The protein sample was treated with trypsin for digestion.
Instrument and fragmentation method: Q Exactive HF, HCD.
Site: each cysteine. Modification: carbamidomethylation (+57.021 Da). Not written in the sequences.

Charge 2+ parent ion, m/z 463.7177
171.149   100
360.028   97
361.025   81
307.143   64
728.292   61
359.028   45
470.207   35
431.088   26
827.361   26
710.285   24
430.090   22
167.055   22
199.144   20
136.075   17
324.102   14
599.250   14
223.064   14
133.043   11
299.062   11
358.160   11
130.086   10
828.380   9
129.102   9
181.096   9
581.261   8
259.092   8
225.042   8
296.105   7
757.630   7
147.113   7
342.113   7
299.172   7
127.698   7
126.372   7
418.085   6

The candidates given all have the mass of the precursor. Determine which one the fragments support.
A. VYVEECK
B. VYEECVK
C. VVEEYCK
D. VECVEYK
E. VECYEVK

C = VVEEYCK. How many b and y ions does each candidate match? 3 for A, 2 for B, 7 for C, 2 for D and 2 for E.

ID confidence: 99%
Explained peaks:
- a2, 171.149
- y2, 307.143
- y5, 728.292
- y3, 470.207
- y6, 827.361
- y5-H2O, 710.285
- b2, 199.144
- immonium Y, 136.075
- YC internal, 324.102
- y4, 599.250
- immonium C(cam), 133.043
- VEE internal, 358.160
- y1-NH3, 130.086
- y1-H2O, 129.102
- EE internal, 259.092
- YC-CO internal, 296.105
- y1, 147.113